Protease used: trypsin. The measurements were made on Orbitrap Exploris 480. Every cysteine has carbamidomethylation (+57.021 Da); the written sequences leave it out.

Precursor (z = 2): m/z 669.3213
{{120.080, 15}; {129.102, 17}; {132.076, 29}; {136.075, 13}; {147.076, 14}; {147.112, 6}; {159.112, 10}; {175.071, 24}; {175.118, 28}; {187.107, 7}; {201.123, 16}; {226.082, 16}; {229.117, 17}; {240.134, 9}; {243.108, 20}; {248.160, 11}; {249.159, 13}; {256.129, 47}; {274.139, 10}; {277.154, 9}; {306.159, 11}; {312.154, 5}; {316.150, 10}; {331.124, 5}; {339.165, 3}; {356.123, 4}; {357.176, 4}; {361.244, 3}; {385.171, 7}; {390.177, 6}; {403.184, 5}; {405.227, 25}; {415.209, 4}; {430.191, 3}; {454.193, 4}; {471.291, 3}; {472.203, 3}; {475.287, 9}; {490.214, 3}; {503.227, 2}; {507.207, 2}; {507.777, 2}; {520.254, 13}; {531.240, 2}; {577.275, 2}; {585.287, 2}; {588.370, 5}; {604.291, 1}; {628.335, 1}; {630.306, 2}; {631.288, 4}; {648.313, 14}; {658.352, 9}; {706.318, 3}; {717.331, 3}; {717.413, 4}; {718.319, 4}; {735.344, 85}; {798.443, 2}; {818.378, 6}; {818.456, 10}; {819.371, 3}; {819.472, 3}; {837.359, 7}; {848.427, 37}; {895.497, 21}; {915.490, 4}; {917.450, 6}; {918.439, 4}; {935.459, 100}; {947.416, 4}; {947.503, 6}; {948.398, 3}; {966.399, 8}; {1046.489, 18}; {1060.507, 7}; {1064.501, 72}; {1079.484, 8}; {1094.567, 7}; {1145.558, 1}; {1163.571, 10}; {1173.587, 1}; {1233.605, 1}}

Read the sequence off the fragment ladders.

Precursor at m/z 669.3213 and 2+, hence neutral mass 1336.628 Da.

y series, C-terminal end first, starting from the mass of water plus a proton (19.018):
y1 175.118: +156.100 = R
y2 306.159: +131.041 = M
y3 405.227: +99.068 = V
y4 520.254: +115.027 = D
y5 648.313: +128.059 = Q
y6 735.344: +87.031 = S
y7 848.427: +113.083 = L/I
y8 935.459: +87.032 = S
y9 1064.501: +129.042 = E
y10 1163.571: +99.070 = V
From the last y ion to the whole peptide (MH+): 174.06 = perhaps S + S

Here is the b series, read from the N-terminus and starting from a proton (1.007):
b2 175.071: +174.064 = perhaps S + S
b3 274.139: +99.068 = V
b4 403.184: +129.045 = E
b5 490.214: +87.030 = S

Together the steps give [gap 174.064]VESLSQDVMR, with each open stretch written as its mass. I and L are not distinguished.

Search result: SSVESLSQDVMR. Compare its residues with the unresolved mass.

SS weighs 174.064, for the gap of 174.064.
Whole peptide: calculated 1336.629 Da, measured 1336.628.

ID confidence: confident, 99%
Assigned peaks:
mz,ion
935.459,y_8
735.344,y_6
1064.501,y_9
256.129,b_3-H2O
848.427,y_7
175.118,y_1
405.227,y_3
175.071,b_2
1046.489,y_9-H2O
229.117,internal VE
201.123,internal SL
648.313,y_5
147.076,a_2
520.254,y_4
306.159,y_2
1163.571,y_10
274.139,b_3
316.150,internal SVE
159.112,internal SV-CO
187.107,internal SV
385.171,b_4-H2O
917.450,y_8-H2O
403.184,b_4
331.124,internal SQD
918.439,y_8-NH3
718.319,y_6-NH3
631.288,y_5-NH3
472.203,b_5-H2O
717.331,y_6-H2O
490.214,b_5
430.191,internal SQDV
630.306,y_5-H2O
503.227,y_4-NH3
585.287,b_6-H2O
1145.558,y_10-H2O